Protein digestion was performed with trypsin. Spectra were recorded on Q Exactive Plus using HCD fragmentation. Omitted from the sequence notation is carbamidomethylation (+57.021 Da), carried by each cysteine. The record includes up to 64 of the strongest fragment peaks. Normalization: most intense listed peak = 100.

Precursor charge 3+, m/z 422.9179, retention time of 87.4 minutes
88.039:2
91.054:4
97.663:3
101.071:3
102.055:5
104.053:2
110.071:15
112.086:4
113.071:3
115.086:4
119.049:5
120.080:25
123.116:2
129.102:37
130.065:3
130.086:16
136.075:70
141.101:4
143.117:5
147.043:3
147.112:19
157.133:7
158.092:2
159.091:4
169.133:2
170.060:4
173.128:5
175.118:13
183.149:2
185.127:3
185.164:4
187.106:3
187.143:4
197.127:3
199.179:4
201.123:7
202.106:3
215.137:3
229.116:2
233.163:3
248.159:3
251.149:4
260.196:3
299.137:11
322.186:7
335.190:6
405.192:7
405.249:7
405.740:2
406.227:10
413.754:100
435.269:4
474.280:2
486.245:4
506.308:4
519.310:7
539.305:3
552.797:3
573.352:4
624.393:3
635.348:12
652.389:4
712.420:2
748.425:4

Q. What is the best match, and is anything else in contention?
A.
* AIHLAEILASTK (0.99)

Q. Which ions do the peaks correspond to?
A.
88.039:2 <?>
91.054:4 <?>
97.663:3 <?>
101.071:3 <?>
102.055:5 <immonium E>
104.053:2 <?>
110.071:15 <immonium H>
112.086:4 <?>
113.071:3 <?>
115.086:4 <?>
119.049:5 <?>
120.080:25 <?>
123.116:2 <?>
129.102:37 <y1-H2O+>
130.065:3 <?>
130.086:16 <y1-NH3+>
136.075:70 <?>
141.101:4 <?>
143.117:5 <?>
147.043:3 <?>
147.112:19 <y1+>
157.133:7 <a2+>
158.092:2 <?>
159.091:4 <?>
169.133:2 <?>
170.060:4 <?>
173.128:5 <?>
175.118:13 <?>
183.149:2 <?>
185.127:3 <b2+>
185.164:4 <?>
187.106:3 <?>
187.143:4 <?>
197.127:3 <?>
199.179:4 <?>
201.123:7 <?>
202.106:3 <?>
215.137:3 <?>
229.116:2 <?>
233.163:3 <?>
248.159:3 <y2+>
251.149:4 <?>
260.196:3 <?>
299.137:11 <?>
322.186:7 <b3+>
335.190:6 <y3+>
405.192:7 <?>
405.249:7 <?>
405.740:2 <?>
406.227:10 <y4+>
413.754:100 <?>
435.269:4 <b4+>
474.280:2 <?>
486.245:4 <?>
506.308:4 <b5+>
519.310:7 <y5+>
539.305:3 <?>
552.797:3 <?>
573.352:4 <?>
624.393:3 <?>
635.348:12 <b6+>
652.389:4 <?>
712.420:2 <?>
748.425:4 <b7+>

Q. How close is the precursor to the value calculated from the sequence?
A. The m/z should be 422.9187 in theory, so the error is -1.9 ppm.

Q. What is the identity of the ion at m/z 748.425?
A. The ion b7+ gives the peak at m/z 748.425; it corresponds to the first 7 residues (AIHLAEI), charge 1+.